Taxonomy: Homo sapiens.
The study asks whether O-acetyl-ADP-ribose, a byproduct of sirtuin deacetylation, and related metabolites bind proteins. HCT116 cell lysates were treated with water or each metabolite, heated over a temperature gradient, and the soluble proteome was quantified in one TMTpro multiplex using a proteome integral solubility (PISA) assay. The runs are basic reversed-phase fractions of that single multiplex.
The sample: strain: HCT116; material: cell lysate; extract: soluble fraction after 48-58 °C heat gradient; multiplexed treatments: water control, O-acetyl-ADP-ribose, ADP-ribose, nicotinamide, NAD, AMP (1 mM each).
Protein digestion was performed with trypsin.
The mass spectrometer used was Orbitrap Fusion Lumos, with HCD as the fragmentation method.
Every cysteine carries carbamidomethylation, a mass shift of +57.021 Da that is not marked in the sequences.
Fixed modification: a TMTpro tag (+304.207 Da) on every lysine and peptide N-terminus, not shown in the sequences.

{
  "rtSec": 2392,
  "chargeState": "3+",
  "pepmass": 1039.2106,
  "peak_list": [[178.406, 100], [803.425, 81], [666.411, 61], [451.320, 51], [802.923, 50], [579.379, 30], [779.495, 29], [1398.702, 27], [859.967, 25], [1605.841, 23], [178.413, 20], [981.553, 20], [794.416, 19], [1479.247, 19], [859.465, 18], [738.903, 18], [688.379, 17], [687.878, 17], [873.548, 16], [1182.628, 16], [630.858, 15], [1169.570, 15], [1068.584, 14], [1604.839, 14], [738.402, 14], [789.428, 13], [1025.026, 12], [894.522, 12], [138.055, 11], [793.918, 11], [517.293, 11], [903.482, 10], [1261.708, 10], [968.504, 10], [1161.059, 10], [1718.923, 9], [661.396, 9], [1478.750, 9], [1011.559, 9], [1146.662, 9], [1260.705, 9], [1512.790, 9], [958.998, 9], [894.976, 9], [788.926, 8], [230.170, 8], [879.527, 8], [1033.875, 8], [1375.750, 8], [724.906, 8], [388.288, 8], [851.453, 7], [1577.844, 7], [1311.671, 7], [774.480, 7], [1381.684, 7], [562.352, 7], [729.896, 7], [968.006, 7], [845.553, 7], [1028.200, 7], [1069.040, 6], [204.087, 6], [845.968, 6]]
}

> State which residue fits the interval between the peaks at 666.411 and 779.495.
Measured gap 113.084 versus residue mass 113.084: a match to leucine or isoleucine (L/I).

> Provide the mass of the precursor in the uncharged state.
With 1.00728 as the proton mass, (m/z − 1.00728) × 3 = 3114.610 Da.

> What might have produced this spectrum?
RAELVCLNNTEISENSSDLSQK (99%)

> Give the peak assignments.
y1+ 451.32
b6++ 517.29
y2-NH3+ 562.35
y2+ 579.38
b8++ 630.86
b3+ 661.40
y3+ 666.41
b9++ 687.88
b9++ iso1 688.38
b10++ 738.40
b10++ iso1 738.90
b4+ 774.48
y4+ 779.50
b11-H2O++ 793.92
b11-NH3++ 794.42
b11++ 802.92
b11++ iso1 803.43
a5+ 845.55
b12++ 859.47
b12++ iso1 859.97
b5+ 873.55
y5+ 894.52
b14-NH3++ 959.00
y6+ 981.55
y7+ 1068.58
b7+ 1146.66
y8+ 1182.63
b8+ 1260.71
b8+ iso1 1261.71
y9+ 1311.67
y10-NH3+ 1381.68
y10+ 1398.70
b11+ 1604.84
b11+ iso1 1605.84